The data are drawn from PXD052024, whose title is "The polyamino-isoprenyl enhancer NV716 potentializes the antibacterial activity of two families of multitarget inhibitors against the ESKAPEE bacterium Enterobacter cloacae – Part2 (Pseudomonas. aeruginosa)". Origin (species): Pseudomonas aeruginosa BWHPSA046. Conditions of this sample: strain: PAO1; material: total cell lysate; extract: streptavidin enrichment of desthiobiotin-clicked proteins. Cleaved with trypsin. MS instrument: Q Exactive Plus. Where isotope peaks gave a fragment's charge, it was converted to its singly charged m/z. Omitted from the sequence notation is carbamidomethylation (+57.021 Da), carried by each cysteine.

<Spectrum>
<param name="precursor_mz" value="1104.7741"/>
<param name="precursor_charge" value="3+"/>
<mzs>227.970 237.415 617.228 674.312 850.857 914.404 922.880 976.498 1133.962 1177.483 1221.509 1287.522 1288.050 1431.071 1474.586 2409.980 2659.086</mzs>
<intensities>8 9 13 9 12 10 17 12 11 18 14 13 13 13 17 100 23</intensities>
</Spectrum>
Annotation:
y_20++	850.857
y_10	914.404
y_22++	922.880
y_13	1221.509
b_35++	1431.071
y_35++	1474.586
y_29	2409.980
Interpretation: GSYGSGGSSYGSGGGSYGSGGGGGGHGSYGSGSSSGGYR (confidence 0.60)
Neutral mass: 3311.300 Da